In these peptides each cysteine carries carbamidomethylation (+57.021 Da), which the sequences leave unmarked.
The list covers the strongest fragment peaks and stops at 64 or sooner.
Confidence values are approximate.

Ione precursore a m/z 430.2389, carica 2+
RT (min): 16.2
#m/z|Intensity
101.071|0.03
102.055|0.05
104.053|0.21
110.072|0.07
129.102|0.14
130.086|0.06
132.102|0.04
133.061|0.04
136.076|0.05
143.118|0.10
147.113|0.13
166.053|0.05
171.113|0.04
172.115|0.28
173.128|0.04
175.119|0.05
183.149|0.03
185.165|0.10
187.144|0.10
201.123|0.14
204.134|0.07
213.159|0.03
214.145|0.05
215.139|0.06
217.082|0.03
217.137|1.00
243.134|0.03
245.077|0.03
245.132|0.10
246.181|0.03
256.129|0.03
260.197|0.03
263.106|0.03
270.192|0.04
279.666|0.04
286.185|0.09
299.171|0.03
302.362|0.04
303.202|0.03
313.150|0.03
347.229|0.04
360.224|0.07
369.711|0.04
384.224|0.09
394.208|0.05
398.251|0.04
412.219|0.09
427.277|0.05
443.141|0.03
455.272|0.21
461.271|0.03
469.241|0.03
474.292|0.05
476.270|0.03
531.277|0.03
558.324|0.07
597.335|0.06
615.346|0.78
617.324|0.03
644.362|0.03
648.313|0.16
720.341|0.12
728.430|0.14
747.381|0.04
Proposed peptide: MIGPTGVGK 0.99
Modifications: none; Elemental formula: C37H66N10O11S; Intensity explained: 55%; Cleavages seen: 8 of 8; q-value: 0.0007; Taxon: Legionella pneumophila; Order not shown by the fragments: none
Assigned peaks:
- imm M, 104.053
- y1-H2O, 129.102
- y1-NH3, 130.086
- IG-CO internal, 143.118
- y1, 147.113
- IG internal, 171.113
- y2, 204.134
- a2, 217.137
- b2, 245.132
- GPT internal, 256.129
- y6^2, 279.666
- y7-H2O^2, 299.171
- y3, 303.202
- GPTG internal, 313.150
- y4, 360.224
- PTGVG internal, 412.219
- y5, 461.271
- y6, 558.324
- y7-H2O, 597.335
- y7, 615.346
- y8, 728.430

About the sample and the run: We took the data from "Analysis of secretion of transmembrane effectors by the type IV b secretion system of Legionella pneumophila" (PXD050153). Sample origin: Legionella pneumophila. Peptides were generated by digestion with trypsin. Mass spectrometer: Q Exactive. Fragmentation method: HCD.